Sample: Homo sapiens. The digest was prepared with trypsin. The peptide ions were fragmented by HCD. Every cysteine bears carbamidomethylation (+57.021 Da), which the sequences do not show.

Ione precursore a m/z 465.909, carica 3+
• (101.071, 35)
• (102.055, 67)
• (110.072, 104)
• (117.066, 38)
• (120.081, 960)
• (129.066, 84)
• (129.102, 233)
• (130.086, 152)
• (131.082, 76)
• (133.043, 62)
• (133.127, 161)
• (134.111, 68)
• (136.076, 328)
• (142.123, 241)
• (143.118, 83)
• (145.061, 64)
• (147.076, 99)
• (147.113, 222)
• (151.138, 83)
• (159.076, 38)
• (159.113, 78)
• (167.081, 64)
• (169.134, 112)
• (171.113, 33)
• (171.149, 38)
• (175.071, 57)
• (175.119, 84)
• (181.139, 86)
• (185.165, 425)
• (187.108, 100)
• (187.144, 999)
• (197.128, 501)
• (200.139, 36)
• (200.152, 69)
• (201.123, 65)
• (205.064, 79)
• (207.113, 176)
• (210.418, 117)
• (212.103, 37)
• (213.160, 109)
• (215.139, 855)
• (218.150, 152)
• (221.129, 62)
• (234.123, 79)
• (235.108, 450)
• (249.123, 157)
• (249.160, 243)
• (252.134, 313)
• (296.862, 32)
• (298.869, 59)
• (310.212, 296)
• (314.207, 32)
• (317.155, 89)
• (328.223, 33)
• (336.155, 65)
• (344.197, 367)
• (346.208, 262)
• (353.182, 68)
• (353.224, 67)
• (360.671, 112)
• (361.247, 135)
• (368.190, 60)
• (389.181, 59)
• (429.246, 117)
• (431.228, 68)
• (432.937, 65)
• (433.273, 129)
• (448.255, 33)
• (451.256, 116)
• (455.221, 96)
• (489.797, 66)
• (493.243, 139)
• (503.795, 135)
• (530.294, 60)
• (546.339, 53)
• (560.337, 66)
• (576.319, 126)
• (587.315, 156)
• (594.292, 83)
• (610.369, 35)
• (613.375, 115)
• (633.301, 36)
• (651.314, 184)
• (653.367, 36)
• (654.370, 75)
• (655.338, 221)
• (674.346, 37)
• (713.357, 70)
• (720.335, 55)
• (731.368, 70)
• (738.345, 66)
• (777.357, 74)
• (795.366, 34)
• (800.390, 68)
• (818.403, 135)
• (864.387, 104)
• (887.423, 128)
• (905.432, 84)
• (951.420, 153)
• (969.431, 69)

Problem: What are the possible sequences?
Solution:
  ITLVSSGSGTM(+15.99)GAAK [very strong]

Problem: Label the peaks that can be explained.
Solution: y1 at 147.113; y2 at 218.150; y4 at 346.208; y5 at 493.243; y6 at 594.292; y7 at 651.314; y8 at 738.345; y9 at 795.366; y11 at 969.431; b2 at 215.139; b3 at 328.223; y1-H2O at 129.102; y1-NH3 at 130.086; y2-H2O at 200.139; y2-NH3 at 201.123; y5-CH4SO at 429.246; y6-CH4SO at 530.294; y7-CH4SO at 587.315; y7-H2O at 633.301; y7-H2O^2 at 317.155; y8-CH4SO at 674.346; y8-H2O at 720.335; y8-H2O^2 at 360.671; y9-CH4SO at 731.368; y9-H2O at 777.357; y9-H2O^2 at 389.181; y10-CH4SO at 818.403; y10-H2O at 864.387; y11-CH4SO at 905.432; y11-H2O at 951.420; b2-H2O at 197.128; b3-H2O at 310.212; a2 at 187.144; internal TLV at 314.207